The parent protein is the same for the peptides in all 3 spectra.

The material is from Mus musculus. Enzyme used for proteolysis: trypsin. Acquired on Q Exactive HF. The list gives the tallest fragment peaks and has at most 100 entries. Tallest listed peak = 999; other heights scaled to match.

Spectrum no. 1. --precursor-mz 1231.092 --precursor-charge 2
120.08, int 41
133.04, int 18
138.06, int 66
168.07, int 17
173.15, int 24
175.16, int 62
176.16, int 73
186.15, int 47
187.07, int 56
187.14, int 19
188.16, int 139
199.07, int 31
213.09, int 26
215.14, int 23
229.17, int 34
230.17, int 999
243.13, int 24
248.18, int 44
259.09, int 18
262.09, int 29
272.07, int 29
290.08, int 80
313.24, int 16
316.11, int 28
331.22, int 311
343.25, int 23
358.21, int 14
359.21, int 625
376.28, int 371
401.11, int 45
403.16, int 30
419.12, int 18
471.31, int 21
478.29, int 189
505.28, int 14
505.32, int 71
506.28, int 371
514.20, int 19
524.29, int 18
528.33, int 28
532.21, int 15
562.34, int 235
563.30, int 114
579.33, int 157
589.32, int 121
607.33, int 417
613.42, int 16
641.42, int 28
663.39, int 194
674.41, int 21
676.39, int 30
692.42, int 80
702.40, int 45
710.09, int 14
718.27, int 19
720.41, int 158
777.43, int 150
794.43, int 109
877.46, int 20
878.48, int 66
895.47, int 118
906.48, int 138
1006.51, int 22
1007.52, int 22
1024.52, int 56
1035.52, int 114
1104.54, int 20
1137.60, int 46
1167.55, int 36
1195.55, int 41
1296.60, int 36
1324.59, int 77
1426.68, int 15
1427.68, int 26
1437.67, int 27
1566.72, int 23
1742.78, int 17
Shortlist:
1. [+229.1629]-EFTLGEEC[+57.0215]ELETMTGEK[+229.1629] | 99%
Peak annotations:
376.28 → y1
505.32 → y2
562.34 → y3
663.39 → y4
794.43 → y5
895.47 → y6
1024.52 → y7
1137.60 → y8
1426.68 → y10
359.21 → b1
506.28 → b2
607.33 → b3
720.41 → b4
777.43 → b5
906.48 → b6
1035.52 → b7
1195.55 → b8
1324.59 → b9
1437.67 → b10
1566.72 → b11
877.46 → y6-H2O
1006.51 → y7-H2O
589.32 → b3-H2O
702.40 → b4-H2O
331.22 → a1
478.29 → a2
579.33 → a3
692.42 → a4
878.48 → a6
1007.52 → a7
1167.55 → a8
1296.60 → a9
187.07 → int(GE)
187.14 → int(TL-CO)
215.14 → int(TL)
243.13 → int(EL)
259.09 → int(EE)
262.09 → int(EC[+57.0215]-CO)
272.07 → int(EC[+57.0215]-H2O)
290.08 → int(EC[+57.0215])
316.11 → int(GEE)
401.11 → int(EEC[+57.0215]-H2O)
403.16 → int(C[+57.0215]EL)
419.12 → int(EEC[+57.0215])
532.21 → int(EC[+57.0215]EL)
120.08 → imm. F
133.04 → imm. C(cam)
230.17 → intact tag
1427.68 → y10 iso1

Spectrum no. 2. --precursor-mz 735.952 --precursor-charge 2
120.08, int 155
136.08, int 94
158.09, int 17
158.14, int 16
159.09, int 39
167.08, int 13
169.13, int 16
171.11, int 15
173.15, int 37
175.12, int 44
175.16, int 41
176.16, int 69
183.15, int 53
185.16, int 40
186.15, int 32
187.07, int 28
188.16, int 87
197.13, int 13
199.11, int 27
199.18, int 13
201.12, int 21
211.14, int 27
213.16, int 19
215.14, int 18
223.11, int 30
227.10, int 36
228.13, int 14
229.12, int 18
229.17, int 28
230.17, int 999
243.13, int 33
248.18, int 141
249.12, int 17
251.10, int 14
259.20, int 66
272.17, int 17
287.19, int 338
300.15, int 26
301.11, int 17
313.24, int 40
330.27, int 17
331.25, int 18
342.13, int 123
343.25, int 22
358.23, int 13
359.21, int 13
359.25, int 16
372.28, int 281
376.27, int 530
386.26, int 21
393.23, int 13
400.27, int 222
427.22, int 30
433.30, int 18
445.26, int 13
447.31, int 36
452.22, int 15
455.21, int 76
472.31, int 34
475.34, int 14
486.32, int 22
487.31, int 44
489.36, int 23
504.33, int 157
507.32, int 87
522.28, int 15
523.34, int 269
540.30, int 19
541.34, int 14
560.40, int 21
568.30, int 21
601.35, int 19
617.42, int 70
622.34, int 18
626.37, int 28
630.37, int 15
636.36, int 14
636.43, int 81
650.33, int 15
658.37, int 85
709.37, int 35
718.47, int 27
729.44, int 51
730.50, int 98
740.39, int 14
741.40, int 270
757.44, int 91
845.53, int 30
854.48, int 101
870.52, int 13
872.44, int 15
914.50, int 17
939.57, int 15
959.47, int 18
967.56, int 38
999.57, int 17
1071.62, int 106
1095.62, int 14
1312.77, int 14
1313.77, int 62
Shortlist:
1. [+229.1629]-GLPEDLIQK[+229.1629] | 99%
Peak annotations:
376.27 → y1
504.33 → y2
617.42 → y3
730.50 → y4
845.53 → y5
1071.62 → y7
287.19 → b1
400.27 → b2
626.37 → b4
741.40 → b5
854.48 → b6
967.56 → b7
1095.62 → b8
359.25 → y1-NH3
486.32 → y2-H2O
487.31 → y2-NH3
259.20 → a1
372.28 → a2
939.57 → a7
342.13 → int(PED)
455.21 → int(LPED)
568.30 → int(PEDLI)
230.17 → intact tag

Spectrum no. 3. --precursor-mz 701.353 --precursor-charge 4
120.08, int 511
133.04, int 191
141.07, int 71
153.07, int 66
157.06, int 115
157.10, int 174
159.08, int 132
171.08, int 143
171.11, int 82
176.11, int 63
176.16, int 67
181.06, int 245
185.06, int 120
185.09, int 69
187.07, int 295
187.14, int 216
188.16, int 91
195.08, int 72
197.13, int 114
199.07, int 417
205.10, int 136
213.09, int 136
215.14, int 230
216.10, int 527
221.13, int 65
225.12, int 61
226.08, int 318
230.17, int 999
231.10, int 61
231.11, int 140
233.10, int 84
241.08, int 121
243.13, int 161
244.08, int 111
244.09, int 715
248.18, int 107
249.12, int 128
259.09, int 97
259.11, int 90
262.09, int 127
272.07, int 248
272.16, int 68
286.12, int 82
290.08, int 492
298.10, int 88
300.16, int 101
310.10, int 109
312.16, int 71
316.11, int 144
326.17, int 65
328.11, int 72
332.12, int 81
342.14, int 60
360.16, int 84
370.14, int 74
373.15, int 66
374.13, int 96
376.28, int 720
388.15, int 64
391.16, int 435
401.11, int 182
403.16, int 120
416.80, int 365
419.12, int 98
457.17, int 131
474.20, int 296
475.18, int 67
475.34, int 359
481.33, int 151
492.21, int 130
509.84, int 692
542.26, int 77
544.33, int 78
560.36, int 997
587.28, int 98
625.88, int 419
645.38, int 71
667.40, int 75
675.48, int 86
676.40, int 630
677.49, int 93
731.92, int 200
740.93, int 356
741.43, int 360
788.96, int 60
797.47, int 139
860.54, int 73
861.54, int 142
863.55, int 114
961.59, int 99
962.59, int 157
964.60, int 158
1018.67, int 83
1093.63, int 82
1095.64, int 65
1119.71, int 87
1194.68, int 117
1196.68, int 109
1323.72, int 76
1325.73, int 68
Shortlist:
1. NEFTLGEEC[+57.0215]ELETMTGEK[+229.1629]VK[+229.1629] | 99%
Peak annotations:
376.28 → y1
475.34 → y2
416.80 → y3 2+
481.33 → y4 2+
1018.67 → y5
509.84 → y5 2+
1119.71 → y6
560.36 → y6 2+
625.88 → y7 2+
676.40 → y8 2+
740.93 → y9 2+
797.47 → y10 2+
244.09 → b2
391.16 → b3
492.21 → b4
667.40 → y8-H2O 2+
731.92 → y9-H2O 2+
226.08 → b2-H2O
373.15 → b3-H2O
374.13 → b3-NH3
474.20 → b4-H2O
475.18 → b4-NH3
587.28 → b5-H2O
216.10 → a2
141.07 → int(TG-H2O)
159.08 → int(TG)
171.11 → int(LG)
187.07 → int(GE)
187.14 → int(TL-CO)
197.13 → int(TL-H2O)
205.10 → int(TM-CO)
213.09 → int(ET-H2O)
215.14 → int(TL)
221.13 → int(FT-CO)
225.12 → int(EL-H2O)
231.10 → int(ET)
231.11 → int(FT-H2O)
233.10 → int(TM)
241.08 → int(EE-H2O)
243.13 → int(EL)
249.12 → int(FT)
259.09 → int(EE)
262.09 → int(EC[+57.0215]-CO)
272.07 → int(EC[+57.0215]-H2O)
272.16 → int(TLG)
290.08 → int(EC[+57.0215])
298.10 → int(GEE-H2O)
300.16 → int(LGE)
316.11 → int(GEE)
401.11 → int(EEC[+57.0215]-H2O)
403.16 → int(C[+57.0215]EL)
419.12 → int(EEC[+57.0215])
544.33 → int(GEK[+229.1629])
645.38 → int(TGEK[+229.1629])
120.08 → imm. F
133.04 → imm. C(cam)
230.17 → intact tag
741.43 → y9 2+ iso1

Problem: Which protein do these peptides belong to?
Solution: Fatty acid-binding protein, liver (Fabp1, P12710).

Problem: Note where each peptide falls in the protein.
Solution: GLPEDLIQK (23-31), NEFTLGEECELETMTGEKVK (61-80), EFTLGEECELETMTGEK (62-78).

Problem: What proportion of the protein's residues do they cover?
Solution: Coverage 23% (29/127 residues).